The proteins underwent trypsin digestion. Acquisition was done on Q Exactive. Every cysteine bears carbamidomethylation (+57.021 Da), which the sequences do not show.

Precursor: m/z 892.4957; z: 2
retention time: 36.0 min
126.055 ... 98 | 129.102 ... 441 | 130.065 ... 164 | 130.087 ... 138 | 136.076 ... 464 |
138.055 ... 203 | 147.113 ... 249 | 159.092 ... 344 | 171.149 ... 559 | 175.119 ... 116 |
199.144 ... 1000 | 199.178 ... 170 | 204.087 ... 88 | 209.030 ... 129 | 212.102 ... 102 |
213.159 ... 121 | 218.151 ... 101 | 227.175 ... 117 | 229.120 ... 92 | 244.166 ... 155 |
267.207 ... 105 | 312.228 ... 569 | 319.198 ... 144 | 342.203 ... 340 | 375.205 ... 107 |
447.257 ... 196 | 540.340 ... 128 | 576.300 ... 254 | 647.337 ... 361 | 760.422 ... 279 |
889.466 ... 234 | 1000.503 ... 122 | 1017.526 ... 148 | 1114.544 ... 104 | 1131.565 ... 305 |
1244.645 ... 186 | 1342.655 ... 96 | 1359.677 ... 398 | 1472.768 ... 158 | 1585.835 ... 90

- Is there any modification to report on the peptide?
  No, none.

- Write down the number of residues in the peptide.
  It contains 16 residues.

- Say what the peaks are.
  129.102 y(1)-H2O; 130.087 y(1)-NH3; 147.113 y(1); 171.149 a(2); 199.144 b(2); 213.159 internal-VL; 218.151 y(2); 227.175 internal-LL; 229.120 internal-LD; 312.228 b(3); 319.198 y(3); 342.203 internal-LLD; 447.257 y(4); 540.340 b(5); 576.300 y(5); 647.337 y(6); 760.422 y(7); 889.466 y(8); 1000.503 y(9)-NH3; 1017.526 y(9); 1114.544 y(10)-NH3; 1131.565 y(10); 1244.645 y(11); 1342.655 y(12)-NH3; 1359.677 y(12); 1472.768 y(13); 1585.835 y(14)

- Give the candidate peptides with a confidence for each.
  VVLLDLNQELAEQTAK
Confidence: near certain, 99%
Could also be: -

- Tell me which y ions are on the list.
  y1, y2, y3, y4, y5, y6, y7, y8, y9, y10, y11, y12, y13 and y14.

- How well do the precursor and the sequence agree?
  Error in ppm: +2.3 (calculated m/z 892.4936).